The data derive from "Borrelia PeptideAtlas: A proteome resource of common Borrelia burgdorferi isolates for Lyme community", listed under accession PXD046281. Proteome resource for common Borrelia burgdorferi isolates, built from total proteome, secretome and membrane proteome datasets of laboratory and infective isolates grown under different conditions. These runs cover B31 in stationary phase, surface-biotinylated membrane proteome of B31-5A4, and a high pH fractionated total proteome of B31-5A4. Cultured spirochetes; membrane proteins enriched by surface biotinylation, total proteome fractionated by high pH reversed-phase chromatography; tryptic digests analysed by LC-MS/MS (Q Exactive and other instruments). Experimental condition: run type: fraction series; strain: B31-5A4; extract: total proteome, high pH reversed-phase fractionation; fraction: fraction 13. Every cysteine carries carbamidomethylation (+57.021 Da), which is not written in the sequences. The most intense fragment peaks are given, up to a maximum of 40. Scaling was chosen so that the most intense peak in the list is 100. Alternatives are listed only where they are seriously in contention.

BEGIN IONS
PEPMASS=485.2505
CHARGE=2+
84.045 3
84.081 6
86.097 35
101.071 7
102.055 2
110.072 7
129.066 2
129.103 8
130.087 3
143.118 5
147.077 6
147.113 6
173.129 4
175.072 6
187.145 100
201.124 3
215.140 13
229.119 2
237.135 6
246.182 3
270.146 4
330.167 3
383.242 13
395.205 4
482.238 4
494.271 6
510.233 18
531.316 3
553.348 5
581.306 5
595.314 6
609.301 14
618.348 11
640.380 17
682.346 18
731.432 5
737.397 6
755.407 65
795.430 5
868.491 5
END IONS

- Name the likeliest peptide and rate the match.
  SSLSTSM(ox)LK
Est. probability: 0.99
Other candidates: nothing close

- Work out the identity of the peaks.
  Imm-L/I = 86.097; y6 = 682.346; y6-CH4SO = 618.348; y1-H2O = 129.103; b2 = 175.072; a2 = 147.077; y4 = 494.271; y5 = 595.314; y1 = 147.113; Imm-K-NH3 = 84.081; y7 = 795.430; y7-CH4SO = 731.432; b3-H2O = 270.146; y1-NH3 = 130.087; y5-CH4SO = 531.316

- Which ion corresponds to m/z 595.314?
  The peak at m/z 595.314 is assigned to y5, which represents the last 5 residues (TSMLK), charge 1+.